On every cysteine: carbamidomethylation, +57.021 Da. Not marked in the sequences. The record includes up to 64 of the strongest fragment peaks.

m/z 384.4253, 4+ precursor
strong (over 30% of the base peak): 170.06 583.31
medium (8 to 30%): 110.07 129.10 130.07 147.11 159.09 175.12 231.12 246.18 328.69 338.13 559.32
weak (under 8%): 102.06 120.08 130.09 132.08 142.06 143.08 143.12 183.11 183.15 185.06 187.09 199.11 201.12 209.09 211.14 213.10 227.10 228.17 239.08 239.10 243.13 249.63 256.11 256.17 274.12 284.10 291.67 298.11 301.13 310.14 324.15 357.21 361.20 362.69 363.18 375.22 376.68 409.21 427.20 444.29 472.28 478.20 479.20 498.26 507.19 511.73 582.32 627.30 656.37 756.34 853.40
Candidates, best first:
1) DDKHWPEEHWR | secure, 99%
Modifications: none; Molecular formula: C69H91N21O20; Monoisotopic mass: 1533.6749 Da; Mass error: -1.8 ppm; Explained intensity: 20%
Matched peaks: 102.06 E immonium | 110.07 H immonium | 159.09 W immonium | 175.12 y1 | 249.63 y3²⁺ | 361.20 y2 | 427.20 y6²⁺ | 478.20 b4-H2O | 498.26 y3 | 511.73 y7-NH3²⁺ | 627.30 y4 | 756.34 y5 | 853.40 y6

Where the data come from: The protein sample was treated with trypsin for digestion. Mass spectrometer Q Exactive HF, fragmentation HCD.